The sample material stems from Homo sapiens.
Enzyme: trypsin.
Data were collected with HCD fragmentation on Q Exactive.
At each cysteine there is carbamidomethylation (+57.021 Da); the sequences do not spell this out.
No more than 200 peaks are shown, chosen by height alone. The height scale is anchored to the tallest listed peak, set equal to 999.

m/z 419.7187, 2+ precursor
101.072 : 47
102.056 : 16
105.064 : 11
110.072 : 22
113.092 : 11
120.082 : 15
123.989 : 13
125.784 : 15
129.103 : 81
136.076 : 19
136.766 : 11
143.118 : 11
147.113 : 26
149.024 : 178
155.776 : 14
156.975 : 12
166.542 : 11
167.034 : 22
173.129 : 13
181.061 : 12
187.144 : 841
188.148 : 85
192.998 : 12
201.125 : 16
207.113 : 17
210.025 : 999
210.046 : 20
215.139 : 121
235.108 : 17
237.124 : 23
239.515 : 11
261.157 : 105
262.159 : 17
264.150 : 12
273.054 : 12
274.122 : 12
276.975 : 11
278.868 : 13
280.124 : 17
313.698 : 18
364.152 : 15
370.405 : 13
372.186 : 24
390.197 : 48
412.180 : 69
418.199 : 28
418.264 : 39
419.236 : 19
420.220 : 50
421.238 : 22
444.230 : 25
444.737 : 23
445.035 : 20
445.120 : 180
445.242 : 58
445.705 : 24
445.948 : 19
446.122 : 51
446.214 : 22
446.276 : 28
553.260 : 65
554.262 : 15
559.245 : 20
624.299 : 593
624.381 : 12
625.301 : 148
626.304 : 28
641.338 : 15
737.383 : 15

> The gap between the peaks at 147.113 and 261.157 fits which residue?
The interval measures 114.044 and matches asparagine (N), residue mass 114.043.

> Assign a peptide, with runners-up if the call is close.
TIAYENK (firm, 99%)

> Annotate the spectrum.
147.11 y1; 261.16 y2; 390.20 y3; 553.26 y4; 624.30 y5; 737.38 y6; 215.14 b2; 129.10 y1-H2O; 372.19 y3-H2O; 187.14 a2; 207.11 AY-CO internal; 235.11 AY internal; 364.15 AYE internal; 102.06 imm(E); 136.08 imm(Y); 188.15 a2 M+1; 262.16 y2 M+1; 554.26 y4 M+1; 625.30 y5 M+1; 626.30 y5 M+2